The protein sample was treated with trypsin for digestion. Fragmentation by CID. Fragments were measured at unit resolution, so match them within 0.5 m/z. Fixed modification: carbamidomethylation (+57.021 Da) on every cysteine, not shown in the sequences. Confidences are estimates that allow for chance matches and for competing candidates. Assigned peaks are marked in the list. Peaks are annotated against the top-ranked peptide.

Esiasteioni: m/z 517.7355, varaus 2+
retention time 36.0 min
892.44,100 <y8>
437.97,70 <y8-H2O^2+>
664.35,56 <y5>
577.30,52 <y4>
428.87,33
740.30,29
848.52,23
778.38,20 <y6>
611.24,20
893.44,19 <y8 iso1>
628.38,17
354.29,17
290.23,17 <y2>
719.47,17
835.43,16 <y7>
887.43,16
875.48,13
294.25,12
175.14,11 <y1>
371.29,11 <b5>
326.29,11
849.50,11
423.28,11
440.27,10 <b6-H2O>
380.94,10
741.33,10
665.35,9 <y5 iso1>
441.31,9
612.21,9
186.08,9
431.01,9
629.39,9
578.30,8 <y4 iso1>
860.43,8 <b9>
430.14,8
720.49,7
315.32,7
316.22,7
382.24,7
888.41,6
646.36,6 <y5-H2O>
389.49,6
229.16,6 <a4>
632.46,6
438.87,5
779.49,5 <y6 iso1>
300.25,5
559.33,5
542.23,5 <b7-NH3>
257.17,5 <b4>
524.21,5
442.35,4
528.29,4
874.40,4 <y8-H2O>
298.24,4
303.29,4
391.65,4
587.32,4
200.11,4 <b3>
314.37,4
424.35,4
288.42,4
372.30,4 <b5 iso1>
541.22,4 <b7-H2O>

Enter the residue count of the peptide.
Its length is 10 residues.

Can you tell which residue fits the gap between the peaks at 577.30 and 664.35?
The observed gap, 87.05, agrees with the residue mass of serine (S), 87.03.

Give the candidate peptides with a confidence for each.
AAGGNSTWDR
Confidence: confident, 99%

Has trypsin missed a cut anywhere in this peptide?
No missed sites.

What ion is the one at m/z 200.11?
Ion: b3. m/z: 200.11. Corresponds to the first 3 residues (AAG), charge 1+.

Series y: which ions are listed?
y1, y2, y4, y5, y6, y7 and y8.